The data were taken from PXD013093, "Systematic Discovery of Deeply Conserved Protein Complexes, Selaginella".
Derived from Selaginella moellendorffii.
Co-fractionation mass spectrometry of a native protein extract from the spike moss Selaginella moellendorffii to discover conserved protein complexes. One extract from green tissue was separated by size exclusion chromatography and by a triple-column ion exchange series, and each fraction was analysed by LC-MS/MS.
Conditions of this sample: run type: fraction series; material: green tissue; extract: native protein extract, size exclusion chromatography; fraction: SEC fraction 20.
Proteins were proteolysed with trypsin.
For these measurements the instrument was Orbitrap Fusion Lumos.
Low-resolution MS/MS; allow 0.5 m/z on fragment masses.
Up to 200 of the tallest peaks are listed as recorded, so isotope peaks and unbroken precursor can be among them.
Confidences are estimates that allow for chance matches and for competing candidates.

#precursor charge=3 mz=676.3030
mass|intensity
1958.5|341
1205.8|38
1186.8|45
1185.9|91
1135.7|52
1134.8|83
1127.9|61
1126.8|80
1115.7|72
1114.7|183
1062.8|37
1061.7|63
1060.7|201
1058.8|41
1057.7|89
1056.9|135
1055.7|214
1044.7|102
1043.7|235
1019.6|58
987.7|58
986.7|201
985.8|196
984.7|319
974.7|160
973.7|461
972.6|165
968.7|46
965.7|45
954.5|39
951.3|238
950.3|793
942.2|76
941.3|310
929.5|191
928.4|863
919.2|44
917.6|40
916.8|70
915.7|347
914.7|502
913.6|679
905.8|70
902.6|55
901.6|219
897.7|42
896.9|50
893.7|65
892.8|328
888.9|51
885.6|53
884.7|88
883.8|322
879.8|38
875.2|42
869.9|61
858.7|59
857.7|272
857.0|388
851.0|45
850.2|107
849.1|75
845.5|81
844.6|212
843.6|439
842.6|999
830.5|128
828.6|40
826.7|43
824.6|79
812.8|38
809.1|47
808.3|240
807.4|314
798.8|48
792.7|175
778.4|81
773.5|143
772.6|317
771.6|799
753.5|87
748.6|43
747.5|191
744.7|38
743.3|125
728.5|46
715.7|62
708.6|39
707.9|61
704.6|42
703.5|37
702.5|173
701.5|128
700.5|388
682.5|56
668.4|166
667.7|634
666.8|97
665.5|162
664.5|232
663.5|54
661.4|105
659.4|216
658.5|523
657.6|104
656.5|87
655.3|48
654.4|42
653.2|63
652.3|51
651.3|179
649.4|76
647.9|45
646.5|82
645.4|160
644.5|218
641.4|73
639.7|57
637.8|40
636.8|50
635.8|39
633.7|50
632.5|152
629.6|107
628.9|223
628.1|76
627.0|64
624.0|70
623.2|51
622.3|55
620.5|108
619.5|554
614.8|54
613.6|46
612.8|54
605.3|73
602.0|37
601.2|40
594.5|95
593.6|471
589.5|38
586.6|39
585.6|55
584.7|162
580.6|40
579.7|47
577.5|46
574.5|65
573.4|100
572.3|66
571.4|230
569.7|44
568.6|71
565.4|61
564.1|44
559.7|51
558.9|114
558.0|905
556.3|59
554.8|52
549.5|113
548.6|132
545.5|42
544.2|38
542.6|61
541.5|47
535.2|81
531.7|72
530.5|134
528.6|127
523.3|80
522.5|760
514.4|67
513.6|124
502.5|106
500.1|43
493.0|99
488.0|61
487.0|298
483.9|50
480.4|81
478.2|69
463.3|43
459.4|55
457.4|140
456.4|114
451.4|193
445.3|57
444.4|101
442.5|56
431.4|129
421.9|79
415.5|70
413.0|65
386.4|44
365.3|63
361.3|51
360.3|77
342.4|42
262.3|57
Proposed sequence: KAEDEEQAAAAAAAEDGHDK, 99%
Precursor mass error: -0.2 ppm
Backbone bonds with an ion: 17 of 19
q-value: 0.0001
Taxon: Selaginella moellendorffii
Fragment annotation: 262.3 y2; 444.4 b4; 451.4 b8^2+; 456.4 y4; 457.4 y9^2+; 487.0 b9^2+; 493.0 y10^2+; 513.6 b10-H2O^2+; 522.5 b10^2+; 528.6 y11^2+; 558.0 b11^2+; 564.1 y12^2+; 571.4 y5; 572.3 y5 13C; 573.4 b5; 584.7 b12-H2O^2+; 593.6 b12^2+; 628.9 b13^2+; 663.5 y14^2+; 664.5 b14^2+; 682.5 y6-H2O; 700.5 y6; 701.5 y6 13C; 702.5 b6; 703.5 b6 13C; 753.5 y7-H2O; 771.6 y7; 772.6 y7 13C; 792.7 y16^2+; 830.5 b7; 842.6 y8; 843.6 y8 13C; 850.2 y17^2+; 883.8 b18^2+; 901.6 b8; 902.6 b8 13C; 913.6 y9; 941.3 b19^2+; 950.3 y19^2+; 972.6 b9; 984.7 y10; 985.8 y10 13C; 1043.7 b10; 1044.7 b10 13C; 1055.7 y11; 1056.9 y11 13C; 1114.7 b11; 1115.7 b11 13C; 1126.8 y12; 1127.9 y12 13C